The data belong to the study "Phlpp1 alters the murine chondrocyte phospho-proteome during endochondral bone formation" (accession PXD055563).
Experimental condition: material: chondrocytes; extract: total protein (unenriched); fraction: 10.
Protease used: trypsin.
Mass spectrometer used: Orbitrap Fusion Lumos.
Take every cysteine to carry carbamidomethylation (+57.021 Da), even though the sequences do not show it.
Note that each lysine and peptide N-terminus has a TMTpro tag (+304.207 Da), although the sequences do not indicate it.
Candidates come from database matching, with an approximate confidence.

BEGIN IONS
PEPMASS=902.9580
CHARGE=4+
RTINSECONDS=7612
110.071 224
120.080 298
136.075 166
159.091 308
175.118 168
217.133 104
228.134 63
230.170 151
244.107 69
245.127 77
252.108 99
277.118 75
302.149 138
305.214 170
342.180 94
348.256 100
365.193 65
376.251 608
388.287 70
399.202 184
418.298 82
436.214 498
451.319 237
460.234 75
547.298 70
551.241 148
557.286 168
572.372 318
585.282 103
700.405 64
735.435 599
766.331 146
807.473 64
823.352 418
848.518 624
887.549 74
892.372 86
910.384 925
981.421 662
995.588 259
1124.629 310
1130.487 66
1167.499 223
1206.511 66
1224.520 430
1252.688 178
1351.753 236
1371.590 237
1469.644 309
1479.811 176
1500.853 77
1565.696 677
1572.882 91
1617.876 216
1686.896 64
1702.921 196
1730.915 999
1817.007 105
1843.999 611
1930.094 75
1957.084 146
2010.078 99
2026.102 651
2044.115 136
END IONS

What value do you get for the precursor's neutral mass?
In daltons, 3607.803, from (m/z − 1.00728) × 4.

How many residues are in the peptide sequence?
Residue count: 30.

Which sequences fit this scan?
1) APVYLFEQVQHNLLSPPFGWASGSQDSSSR	99%

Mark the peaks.
H immonium 110.071, F immonium 120.080, Y immonium 136.075, W immonium 159.091, y1 175.118, internal QV 228.134, internal GW 244.107, y2-NH3 245.127, internal HN 252.108, internal FE 277.118, internal PFG 302.149, cleaved tag 305.214, internal PPF 342.180, a1 348.256, internal VQH 365.193, b1 376.251, internal PPFG 399.202, y4 436.214, y5 551.241, b3 572.372, internal PPFGW 585.282, b4 735.435, y7 766.331, y8 823.352, b5 848.518, y9-H2O 892.372, y9 910.384, y10 981.421, b6 995.588, b7 1124.629, y11 1167.499, y12-H2O 1206.511, y12 1224.520, b8 1252.688, b9 1351.753, y13 1371.590, b10 1479.811, y15 1565.696, a12 1702.921, b12 1730.915, b13 1843.999, b14 1957.084, b15-H2O 2026.102, b15 2044.115

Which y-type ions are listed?
y1, y4, y5, y7, y8, y9, y10, y11, y12, y13 and y15.

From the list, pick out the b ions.
b1, b3, b4, b5, b6, b7, b8, b9, b10, b12, b13, b14 and b15.